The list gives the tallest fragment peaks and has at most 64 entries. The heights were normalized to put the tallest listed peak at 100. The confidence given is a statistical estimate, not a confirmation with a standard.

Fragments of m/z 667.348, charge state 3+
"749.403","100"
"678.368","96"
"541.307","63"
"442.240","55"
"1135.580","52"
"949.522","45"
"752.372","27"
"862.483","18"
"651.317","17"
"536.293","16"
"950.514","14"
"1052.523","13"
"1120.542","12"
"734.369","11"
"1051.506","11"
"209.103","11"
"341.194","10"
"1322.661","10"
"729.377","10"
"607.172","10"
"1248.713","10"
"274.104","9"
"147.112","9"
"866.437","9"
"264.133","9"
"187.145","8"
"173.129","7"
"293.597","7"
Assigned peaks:
* 147.11 = y1 +K
* 341.19 = y2 +H(cam)
* 442.24 = y3 +T
* 541.31 = y4 +V
* 678.37 = y5 +H
* 749.40 = y6 +A
* 862.48 = y7 +L
* 949.52 = y8 +S
* 1135.58 = y10 +GE
* 536.29 = b4
* 651.32 = b5 +D
* 752.37 = b6 +T
* 1051.51 = b9 +IGE
* 1322.66 = b12 +SLA
* 734.37 = b6-H2O
* 1120.54 = b10-H2O
* 209.10 = internal AH
* 274.10 = internal GES
Putative IDs:
- ERLHDTIGESLAHVTH(cam)K (probable, 90%)
Modified residues: carbamidomethylation on H16 | Formula: C85H138N28O28 | Monoisotopic mass: 1999.0235 Da | Backbone bonds with an ion: 12 of 16 | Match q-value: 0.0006 | Protein match: Catalase (katA, P77872) | Location: 442-458

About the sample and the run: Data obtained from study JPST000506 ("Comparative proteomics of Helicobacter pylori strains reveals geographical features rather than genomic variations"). Enzyme used for proteolysis: trypsin.